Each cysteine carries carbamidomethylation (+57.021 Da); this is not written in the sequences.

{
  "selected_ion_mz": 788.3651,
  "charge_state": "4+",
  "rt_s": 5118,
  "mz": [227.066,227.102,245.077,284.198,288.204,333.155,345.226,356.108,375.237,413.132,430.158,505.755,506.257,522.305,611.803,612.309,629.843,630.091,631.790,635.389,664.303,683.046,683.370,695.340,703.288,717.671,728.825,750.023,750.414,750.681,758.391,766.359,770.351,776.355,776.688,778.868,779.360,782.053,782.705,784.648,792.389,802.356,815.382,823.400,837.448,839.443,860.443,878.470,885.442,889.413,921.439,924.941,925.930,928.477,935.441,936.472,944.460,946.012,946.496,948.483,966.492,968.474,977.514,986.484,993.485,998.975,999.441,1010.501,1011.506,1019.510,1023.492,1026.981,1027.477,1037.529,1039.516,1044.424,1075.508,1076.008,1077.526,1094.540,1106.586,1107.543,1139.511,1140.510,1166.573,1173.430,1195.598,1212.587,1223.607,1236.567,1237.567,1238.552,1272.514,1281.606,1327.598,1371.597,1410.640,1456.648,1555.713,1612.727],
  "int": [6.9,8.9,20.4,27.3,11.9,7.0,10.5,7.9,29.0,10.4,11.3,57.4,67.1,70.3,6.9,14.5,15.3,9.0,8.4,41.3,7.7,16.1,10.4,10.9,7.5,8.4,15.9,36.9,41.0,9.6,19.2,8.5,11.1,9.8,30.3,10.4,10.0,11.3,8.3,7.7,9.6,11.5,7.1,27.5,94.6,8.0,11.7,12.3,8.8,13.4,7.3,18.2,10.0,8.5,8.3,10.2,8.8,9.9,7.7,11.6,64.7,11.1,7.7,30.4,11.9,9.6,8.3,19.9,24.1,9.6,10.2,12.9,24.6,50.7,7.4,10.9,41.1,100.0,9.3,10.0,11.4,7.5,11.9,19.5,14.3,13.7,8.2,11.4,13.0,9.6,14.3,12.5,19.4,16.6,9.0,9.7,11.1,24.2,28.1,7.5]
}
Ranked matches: no peptide assigned
Measured neutral mass: 3149.431 Da

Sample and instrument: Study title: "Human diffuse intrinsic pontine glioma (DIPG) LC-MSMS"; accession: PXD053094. Sample: Homo sapiens. The digest was prepared with trypsin. The spectra come from Q Exactive HF, and fragmentation was by HCD.